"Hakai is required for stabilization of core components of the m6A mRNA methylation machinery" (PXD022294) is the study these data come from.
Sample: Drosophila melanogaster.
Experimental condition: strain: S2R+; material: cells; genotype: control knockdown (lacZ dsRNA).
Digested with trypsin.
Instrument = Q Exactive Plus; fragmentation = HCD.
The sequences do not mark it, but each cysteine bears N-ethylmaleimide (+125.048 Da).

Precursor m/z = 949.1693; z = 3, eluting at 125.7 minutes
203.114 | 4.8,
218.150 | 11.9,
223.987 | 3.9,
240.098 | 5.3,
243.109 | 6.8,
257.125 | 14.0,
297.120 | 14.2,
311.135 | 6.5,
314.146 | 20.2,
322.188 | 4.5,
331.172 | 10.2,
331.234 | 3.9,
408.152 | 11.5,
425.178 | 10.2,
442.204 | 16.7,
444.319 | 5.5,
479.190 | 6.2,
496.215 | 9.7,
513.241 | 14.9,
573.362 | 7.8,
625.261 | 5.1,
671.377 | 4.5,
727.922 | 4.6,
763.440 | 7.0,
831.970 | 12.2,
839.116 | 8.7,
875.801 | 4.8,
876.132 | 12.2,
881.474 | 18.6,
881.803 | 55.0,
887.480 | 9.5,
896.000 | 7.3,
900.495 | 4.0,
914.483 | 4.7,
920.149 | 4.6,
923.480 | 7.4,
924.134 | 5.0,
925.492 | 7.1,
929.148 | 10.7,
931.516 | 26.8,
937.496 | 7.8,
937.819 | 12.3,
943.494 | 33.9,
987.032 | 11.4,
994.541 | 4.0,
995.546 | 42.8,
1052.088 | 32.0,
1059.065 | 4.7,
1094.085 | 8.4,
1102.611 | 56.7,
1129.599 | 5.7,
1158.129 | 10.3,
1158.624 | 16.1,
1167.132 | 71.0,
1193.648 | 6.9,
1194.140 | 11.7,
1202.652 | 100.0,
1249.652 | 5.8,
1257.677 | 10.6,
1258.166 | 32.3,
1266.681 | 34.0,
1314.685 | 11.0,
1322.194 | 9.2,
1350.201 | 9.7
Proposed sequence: ANQQAETLQAQHALLQQQRDELLAK - secure, 99%
Formula: C120H201N39O41
Matched intensity: 76%
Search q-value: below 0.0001
Protein: Golgi microtubule-associated protein, isoform D (Gmap, A0A4D6K5M0)
Residues: 1072-1096
Observed mass: 2844.486 Da
Residues the ladder does not order: N2-Q3, L15-D20
Ion assignments: 218.150 y2; 331.234 y3; 444.319 y4; 573.362 y5; 671.377 y11++; 727.922 y12++; 763.440 y13++; 831.970 y14++; 896.000 y15++; 931.516 y16++; 995.546 y17++; 1052.088 y18++; 1102.611 y19++; 1167.132 y20++; 1202.652 y21++; 1266.681 y22++; 925.492 y24+++; 314.146 b3; 442.204 b4; 513.241 b5; 1314.685 b23++; 1350.201 b24++; 887.480 y15-NH3++; 987.032 y17-NH3++; 1158.129 y20-H2O++; 1158.624 y20-NH3++; 1193.648 y21-H2O++; 1194.140 y21-NH3++; 1257.677 y22-H2O++; 1258.166 y22-NH3++; 1322.194 y23-NH3++; 297.120 b3-NH3; 425.178 b4-NH3; 496.215 b5-NH3; 625.261 b6-NH3; 943.494 precursor-NH3+++; 243.109 int(NQ); 257.125 int(QQ); 322.188 int(HAL)